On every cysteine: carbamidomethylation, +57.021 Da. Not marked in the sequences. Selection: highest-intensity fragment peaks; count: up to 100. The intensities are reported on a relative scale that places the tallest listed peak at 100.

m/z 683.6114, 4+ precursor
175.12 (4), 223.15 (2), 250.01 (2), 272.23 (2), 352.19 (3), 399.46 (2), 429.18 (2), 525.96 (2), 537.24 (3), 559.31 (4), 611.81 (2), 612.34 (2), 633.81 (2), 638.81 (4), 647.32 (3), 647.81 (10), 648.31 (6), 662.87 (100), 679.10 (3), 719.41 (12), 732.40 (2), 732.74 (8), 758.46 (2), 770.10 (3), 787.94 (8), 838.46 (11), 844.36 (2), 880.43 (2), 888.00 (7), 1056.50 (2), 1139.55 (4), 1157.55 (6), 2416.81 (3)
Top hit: GN(+0.98)NHLGYSLVTHIPAGARDIQIVER, 45%; GNN(+0.98)HLGYSLVTHIPAGARDIQIVER, 45%; other, 10%
Species: Mus musculus
Fragment matches (best match):
ion	m/z
y1+	175.12
y12++	662.87
y13++	719.41
y14++	787.94
y15++	838.46
y15+++	559.31
y16++	888.00
y20+++	732.40
y21+++	770.10
b5+	537.24
b8+	844.36
b10+	1056.50
b11+	1157.55
b12++	647.81
b11-H2O+	1139.55
b12-H2O++	638.81
p-H2O++++	679.10
internal-THI	352.19

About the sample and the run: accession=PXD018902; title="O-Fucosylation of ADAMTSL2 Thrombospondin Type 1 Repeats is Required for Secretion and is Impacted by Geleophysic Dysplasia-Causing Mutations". Sample origin: Mus musculus. Sample conditions: strain: HEK293T (expression host); material: purified recombinant ADAMTSL2-Myc-6xHis protein. Protease for the digest: trypsin. Fragmentation was carried out by HCD, with Q Exactive as the instrument.